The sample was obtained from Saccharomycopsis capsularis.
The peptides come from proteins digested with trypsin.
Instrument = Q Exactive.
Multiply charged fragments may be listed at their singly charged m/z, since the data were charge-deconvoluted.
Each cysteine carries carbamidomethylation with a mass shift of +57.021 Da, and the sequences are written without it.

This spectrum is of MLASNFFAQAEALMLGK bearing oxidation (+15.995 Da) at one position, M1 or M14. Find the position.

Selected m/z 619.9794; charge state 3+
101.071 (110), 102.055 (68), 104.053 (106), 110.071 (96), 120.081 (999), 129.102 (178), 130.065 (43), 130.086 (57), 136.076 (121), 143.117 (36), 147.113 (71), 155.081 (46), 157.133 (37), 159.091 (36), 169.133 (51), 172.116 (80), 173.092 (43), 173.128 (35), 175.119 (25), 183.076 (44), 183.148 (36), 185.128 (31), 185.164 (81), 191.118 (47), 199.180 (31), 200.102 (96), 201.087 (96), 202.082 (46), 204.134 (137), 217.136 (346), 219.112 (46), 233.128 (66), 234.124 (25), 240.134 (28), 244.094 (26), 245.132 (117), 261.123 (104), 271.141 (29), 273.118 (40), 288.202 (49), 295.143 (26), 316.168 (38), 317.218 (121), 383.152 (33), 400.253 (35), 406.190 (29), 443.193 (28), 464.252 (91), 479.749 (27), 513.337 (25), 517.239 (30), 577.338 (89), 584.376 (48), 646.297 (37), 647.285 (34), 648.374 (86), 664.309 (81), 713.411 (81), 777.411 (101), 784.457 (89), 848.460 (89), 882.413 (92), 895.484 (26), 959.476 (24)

M14 is the site: MLASNFFAQAEALM(ox)LGK. Agreement with b2 at 245.132, y7 at 777.411 and b8 at 882.413 is found for M14 but not for M1.

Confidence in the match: 99%
Marked peaks:
mz,ion
147.113,y1
204.134,y2
317.218,y3
464.252,y4
577.338,y5
648.374,y6
777.411,y7
848.460,y8
245.132,b2
316.168,b3
517.239,b5
664.309,b6
882.413,b8
129.102,y1-H2O
130.086,y1-NH3
400.253,y4-CH4SO
513.337,y5-CH4SO
584.376,y6-CH4SO
784.457,y8-CH4SO
959.476,y9-NH3
479.749,y9-H2O++
646.297,b6-H2O
647.285,b6-NH3
217.136,a2
157.133,int(LA-CO)
173.092,int(AE-CO)
183.076,int(AE-H2O)
185.128,int(LA)
191.118,int(FA-CO)
200.102,int(AQ)
201.087,int(AE)
202.082,int(SN)
219.112,int(FA)
271.141,int(AQA)
273.118,int(ASN)
295.143,int(FF)
101.071,imm. Q
102.055,imm. E
104.053,imm. M
120.081,imm. F